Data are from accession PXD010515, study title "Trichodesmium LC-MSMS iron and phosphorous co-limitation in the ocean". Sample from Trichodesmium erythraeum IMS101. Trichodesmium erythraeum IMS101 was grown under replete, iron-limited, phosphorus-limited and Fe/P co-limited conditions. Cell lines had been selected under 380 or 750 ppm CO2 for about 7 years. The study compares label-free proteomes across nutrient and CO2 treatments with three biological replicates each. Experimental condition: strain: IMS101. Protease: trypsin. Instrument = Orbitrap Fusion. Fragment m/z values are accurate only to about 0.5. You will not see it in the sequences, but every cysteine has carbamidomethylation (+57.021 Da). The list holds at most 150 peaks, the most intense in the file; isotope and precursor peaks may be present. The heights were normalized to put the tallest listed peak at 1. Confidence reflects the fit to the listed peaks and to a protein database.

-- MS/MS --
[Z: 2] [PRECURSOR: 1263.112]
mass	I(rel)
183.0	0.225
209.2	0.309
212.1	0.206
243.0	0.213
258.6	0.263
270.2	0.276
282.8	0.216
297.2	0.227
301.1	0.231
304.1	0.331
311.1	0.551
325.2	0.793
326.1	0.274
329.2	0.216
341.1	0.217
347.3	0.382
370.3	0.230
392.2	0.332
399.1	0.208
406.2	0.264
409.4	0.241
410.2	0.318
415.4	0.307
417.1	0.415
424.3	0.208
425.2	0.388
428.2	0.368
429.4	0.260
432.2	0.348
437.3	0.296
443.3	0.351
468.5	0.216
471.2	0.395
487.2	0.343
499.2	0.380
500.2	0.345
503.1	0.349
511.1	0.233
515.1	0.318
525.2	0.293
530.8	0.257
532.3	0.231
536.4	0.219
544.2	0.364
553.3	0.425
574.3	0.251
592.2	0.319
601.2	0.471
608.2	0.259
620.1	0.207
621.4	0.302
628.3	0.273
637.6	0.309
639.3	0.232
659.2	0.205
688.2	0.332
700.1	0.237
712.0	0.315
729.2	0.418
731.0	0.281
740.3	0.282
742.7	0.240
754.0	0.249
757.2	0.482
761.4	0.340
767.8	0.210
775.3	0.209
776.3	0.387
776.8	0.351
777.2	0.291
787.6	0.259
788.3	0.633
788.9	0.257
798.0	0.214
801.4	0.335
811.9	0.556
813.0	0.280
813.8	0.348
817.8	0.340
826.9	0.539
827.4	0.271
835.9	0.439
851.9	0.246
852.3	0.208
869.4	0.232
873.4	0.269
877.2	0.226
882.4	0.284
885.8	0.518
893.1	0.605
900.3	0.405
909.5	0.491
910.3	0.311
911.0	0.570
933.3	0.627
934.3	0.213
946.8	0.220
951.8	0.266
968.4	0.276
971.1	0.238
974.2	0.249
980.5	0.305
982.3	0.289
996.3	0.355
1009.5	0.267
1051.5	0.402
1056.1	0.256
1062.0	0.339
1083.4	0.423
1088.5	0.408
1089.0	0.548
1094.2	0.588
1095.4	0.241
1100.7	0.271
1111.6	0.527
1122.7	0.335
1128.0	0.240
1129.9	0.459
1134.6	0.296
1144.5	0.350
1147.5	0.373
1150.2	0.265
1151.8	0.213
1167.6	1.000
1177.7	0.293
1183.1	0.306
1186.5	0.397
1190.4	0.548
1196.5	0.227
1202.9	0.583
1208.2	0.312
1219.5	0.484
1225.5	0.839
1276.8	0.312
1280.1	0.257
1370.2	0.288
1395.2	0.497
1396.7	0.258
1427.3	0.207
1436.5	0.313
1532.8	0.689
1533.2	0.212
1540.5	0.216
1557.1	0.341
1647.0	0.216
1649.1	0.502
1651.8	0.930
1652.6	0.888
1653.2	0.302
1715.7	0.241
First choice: LGATVVGEFPIEGYSFEHCSAVR
Estimated probability: 0.90
Modified residues: only the fixed ones
Calculated mass: 2524.2057 Da
Backbone bonds with an ion: 4 of 22
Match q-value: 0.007
Measured neutral mass: 2524.209 Da
Order taken from the database: L1-F9, P10-E17, S20-R23
Interpreted peaks: [(325.2, "b4-18"), (424.3, "b5-18"), (432.2, "y4"), (574.3, "y5-18"), (592.2, "y5"), (729.2, "y6"), (1651.8, "y14"), (1652.6, "y14 isotope")]